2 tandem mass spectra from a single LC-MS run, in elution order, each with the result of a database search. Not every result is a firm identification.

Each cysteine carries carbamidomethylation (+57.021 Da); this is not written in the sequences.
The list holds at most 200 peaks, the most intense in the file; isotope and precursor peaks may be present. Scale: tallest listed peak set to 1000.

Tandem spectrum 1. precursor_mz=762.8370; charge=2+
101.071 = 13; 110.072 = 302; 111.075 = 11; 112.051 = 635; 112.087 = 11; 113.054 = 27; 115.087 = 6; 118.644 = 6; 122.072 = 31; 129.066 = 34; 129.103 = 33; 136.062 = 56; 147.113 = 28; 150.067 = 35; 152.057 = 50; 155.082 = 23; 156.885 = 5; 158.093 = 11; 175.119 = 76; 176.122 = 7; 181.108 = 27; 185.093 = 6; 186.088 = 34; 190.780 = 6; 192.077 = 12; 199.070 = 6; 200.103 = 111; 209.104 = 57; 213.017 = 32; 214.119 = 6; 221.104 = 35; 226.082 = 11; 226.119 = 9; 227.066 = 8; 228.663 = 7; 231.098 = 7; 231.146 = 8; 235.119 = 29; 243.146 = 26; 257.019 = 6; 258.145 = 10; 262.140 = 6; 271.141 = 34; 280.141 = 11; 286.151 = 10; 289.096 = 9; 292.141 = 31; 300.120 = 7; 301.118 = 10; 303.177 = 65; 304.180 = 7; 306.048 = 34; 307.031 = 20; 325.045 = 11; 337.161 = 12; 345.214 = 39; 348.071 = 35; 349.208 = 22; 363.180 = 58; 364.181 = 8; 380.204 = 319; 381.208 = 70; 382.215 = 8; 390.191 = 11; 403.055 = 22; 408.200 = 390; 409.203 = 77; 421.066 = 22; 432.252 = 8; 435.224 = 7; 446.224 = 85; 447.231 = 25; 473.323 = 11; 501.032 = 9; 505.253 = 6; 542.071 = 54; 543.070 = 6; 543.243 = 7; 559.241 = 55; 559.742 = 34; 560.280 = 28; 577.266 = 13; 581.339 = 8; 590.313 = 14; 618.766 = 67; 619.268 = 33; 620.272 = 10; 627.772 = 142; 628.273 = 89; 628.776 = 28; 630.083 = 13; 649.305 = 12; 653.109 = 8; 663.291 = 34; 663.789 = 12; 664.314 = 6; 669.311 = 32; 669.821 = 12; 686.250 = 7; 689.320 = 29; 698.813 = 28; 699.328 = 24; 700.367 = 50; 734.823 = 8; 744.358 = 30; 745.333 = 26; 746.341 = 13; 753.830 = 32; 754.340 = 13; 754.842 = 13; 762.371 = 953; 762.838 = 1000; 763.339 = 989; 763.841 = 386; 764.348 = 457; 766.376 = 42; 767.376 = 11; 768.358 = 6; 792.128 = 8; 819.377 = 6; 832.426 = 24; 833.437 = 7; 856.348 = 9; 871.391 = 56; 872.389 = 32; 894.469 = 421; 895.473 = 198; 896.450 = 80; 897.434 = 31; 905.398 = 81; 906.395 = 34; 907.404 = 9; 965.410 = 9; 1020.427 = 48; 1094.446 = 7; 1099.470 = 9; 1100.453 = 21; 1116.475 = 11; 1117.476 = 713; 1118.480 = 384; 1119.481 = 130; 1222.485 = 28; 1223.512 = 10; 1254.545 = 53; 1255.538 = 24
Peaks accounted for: {"101.071": "a2", "110.072": "immonium H", "111.075": "immonium H isotope", "112.087": "immonium R-NH3", "129.066": "b2", "158.093": "y1-NH3", "175.119": "y1", "176.122": "y1 isotope", "181.108": "AH-CO internal", "200.103": "b3", "209.104": "AH internal", "214.119": "AAA internal", "235.119": "HP internal", "243.146": "a4", "271.141": "b4", "280.141": "AAH internal", "286.151": "y2-NH3", "300.120": "PDS internal", "303.177": "y2", "304.180": "y2 isotope", "380.204": "a5", "381.208": "a5 isotope", "390.191": "b5-H2O", "408.200": "b5", "409.203": "b5 isotope", "505.253": "b6", "559.241": "y9²⁺", "559.742": "y9²⁺ isotope", "560.280": "y4", "618.766": "y10-H2O²⁺", "619.268": "y10-H2O²⁺ isotope", "627.772": "y10²⁺", "628.273": "y10²⁺ isotope", "628.776": "y10²⁺ 2nd isotope", "663.291": "y11²⁺", "663.789": "y11²⁺ isotope", "689.320": "y5", "698.813": "y12²⁺", "753.830": "prec-H2O²⁺", "762.838": "prec²⁺", "763.339": "prec²⁺ isotope", "763.841": "prec²⁺ 2nd isotope", "764.348": "prec²⁺ 3rd isotope", "905.398": "y7", "906.395": "y7 isotope", "907.404": "y7 2nd isotope", "1020.427": "y8", "1099.470": "y9-H2O", "1100.453": "y9-NH3", "1117.476": "y9", "1118.480": "y9 isotope", "1119.481": "y9 2nd isotope", "1254.545": "y10", "1255.538": "y10 isotope"}
Candidate: GAAAHPDSEEQQ[Deamidated]QR (prob. 0.70); or GAAAHPDSEEQ[Deamidated]QQR (prob. 0.30)
Localization is not certain.
Protein match: Talin-1 (TLN1, Q9Y490)

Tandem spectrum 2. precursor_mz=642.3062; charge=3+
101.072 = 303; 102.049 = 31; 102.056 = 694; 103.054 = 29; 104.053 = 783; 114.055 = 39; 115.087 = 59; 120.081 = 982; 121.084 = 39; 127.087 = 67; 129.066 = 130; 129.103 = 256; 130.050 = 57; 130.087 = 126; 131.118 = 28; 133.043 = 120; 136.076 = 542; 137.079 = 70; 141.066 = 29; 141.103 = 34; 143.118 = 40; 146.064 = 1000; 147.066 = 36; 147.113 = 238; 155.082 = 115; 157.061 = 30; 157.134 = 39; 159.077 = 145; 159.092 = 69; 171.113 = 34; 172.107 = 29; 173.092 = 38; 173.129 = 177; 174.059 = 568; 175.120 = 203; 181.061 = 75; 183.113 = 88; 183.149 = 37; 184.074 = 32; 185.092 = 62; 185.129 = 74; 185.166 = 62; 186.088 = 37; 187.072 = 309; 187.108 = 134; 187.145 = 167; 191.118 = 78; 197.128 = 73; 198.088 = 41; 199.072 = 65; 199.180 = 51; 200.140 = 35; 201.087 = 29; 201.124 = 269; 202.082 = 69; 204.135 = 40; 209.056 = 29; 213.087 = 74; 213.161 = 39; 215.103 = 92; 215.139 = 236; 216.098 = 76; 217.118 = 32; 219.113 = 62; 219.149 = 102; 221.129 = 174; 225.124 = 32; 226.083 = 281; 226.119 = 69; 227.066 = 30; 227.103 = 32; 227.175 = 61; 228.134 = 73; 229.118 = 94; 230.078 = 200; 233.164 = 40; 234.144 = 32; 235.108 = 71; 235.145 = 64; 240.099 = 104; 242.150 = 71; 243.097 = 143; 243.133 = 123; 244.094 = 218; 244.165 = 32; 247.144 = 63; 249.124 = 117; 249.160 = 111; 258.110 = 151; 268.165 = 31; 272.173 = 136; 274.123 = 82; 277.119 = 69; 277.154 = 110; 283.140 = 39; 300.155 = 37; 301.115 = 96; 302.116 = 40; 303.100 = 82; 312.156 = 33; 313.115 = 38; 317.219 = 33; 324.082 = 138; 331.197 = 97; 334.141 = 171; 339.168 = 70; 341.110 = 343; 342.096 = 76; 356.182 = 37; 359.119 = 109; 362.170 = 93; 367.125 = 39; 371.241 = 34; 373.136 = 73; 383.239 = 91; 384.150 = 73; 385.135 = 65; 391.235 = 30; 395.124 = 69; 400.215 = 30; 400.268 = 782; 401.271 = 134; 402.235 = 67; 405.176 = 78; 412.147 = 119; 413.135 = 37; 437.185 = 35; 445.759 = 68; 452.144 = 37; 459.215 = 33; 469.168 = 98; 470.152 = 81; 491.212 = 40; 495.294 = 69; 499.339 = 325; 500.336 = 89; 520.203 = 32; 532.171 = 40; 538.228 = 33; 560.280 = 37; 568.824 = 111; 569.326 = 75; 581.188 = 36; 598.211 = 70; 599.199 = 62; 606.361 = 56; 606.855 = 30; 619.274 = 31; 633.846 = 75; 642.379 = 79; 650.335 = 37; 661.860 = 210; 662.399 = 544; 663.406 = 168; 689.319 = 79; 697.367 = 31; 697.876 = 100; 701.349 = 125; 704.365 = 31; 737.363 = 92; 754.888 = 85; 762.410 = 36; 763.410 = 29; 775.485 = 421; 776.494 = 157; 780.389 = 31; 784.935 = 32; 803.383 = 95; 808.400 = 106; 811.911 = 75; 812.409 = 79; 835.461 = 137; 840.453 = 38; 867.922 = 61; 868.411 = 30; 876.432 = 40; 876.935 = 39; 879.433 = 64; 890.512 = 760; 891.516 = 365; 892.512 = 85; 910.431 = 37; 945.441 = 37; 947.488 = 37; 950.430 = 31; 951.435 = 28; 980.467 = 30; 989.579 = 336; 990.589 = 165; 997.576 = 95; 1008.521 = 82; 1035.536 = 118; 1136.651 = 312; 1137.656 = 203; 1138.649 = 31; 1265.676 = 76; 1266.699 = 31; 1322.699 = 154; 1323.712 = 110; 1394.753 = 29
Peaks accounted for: {"101.072": "immonium Q", "102.056": "immonium E", "104.053": "immonium M", "120.081": "immonium F", "121.084": "immonium F isotope", "129.103": "y1-H2O", "130.087": "y1-NH3", "136.076": "immonium Y", "137.079": "immonium Y isotope", "147.113": "y1", "240.099": "AGE-H2O internal", "244.094": "DAG internal", "258.110": "AGE internal", "301.115": "NDA internal", "302.116": "NDA internal isotope", "334.141": "GEF internal", "362.170": "FVD internal", "373.136": "DAGE internal", "383.239": "y3-NH3", "400.268": "y3", "401.271": "y3 isotope", "405.176": "AGEF internal", "445.759": "y7²⁺", "491.212": "EFVD internal", "495.294": "y8²⁺", "499.339": "y4", "568.824": "y9²⁺", "569.326": "y9²⁺ isotope", "661.860": "y11²⁺", "662.399": "y5", "663.406": "y5 isotope", "754.888": "y13²⁺", "775.485": "y6", "776.494": "y6 isotope", "811.911": "y14²⁺", "812.409": "y14²⁺ isotope", "890.512": "y7", "891.516": "y7 isotope", "892.512": "y7 2nd isotope", "989.579": "y8", "990.589": "y8 isotope", "1136.651": "y9", "1137.656": "y9 isotope", "1138.649": "y9 2nd isotope"}
Candidate: [Carbamyl]-MQNDAGEFVDLYVPRK (prob. 0.90)
Cleavages seen: 11 of 15; Protein match: Small ribosomal subunit protein eS21 (RPS21, P63220); Residues whose order the peaks leave open: M1-Q2, D4-A5, G6-E7, P14-R15

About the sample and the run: The biological material was derived from Homo sapiens. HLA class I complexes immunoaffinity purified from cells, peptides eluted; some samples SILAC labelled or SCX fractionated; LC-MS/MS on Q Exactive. Conditions of this sample: material: cells; extract: HLA class I bound peptides (immunoprecipitation); fraction: SCX fraction 1. Fragmentation was done with HCD.